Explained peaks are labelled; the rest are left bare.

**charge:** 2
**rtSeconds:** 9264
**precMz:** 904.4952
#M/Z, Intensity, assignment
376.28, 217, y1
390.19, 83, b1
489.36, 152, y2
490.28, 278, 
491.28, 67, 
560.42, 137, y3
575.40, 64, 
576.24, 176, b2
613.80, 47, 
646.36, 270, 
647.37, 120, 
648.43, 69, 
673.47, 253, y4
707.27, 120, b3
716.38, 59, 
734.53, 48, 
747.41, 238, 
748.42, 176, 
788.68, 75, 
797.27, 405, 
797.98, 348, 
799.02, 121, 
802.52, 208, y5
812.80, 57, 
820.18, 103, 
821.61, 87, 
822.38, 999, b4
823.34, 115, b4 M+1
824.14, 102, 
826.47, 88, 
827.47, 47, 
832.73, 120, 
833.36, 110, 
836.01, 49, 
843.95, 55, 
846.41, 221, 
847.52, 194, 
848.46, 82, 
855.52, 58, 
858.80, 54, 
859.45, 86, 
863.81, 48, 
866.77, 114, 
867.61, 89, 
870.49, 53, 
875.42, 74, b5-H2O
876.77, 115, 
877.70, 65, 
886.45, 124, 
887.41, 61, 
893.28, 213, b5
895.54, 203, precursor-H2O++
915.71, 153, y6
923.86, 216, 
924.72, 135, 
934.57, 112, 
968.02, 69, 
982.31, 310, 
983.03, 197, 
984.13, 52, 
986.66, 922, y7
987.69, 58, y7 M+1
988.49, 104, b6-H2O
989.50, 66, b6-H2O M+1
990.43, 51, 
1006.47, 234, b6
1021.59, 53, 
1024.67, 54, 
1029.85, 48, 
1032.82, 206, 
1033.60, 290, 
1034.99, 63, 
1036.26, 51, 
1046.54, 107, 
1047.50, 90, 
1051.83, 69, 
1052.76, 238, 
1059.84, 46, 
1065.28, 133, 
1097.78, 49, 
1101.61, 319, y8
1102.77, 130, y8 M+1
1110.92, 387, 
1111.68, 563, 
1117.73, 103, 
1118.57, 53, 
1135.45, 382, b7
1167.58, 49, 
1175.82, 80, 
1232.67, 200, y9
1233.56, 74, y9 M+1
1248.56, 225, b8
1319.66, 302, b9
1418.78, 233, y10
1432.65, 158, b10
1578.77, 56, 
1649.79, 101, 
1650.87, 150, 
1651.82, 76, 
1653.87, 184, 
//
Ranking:
1. [TMT6plex]-C[Carbamidomethyl]WMDALELALK[TMT6plex] (confident)
PTMs: a TMT 6/10/11-plex tag on the N-terminus, carbamidomethylation on C1 and a TMT 6/10/11-plex tag on K11 | Elemental formula: C76[13C]8H136N16[15N]2O21S2 | Monoisotopic mass: 1806.9778 Da | Mass error: -1.1 ppm | Explained intensity: 42% | Protein's organism: Homo sapiens | Observed mass: 1806.976 Da

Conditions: The biological source of the sample is Homo sapiens. The enzyme used for digestion was trypsin. The measurements used Orbitrap Fusion Lumos as the mass spectrometer and CID for fragmentation. The fragment scans are low resolution (about ±0.5 m/z).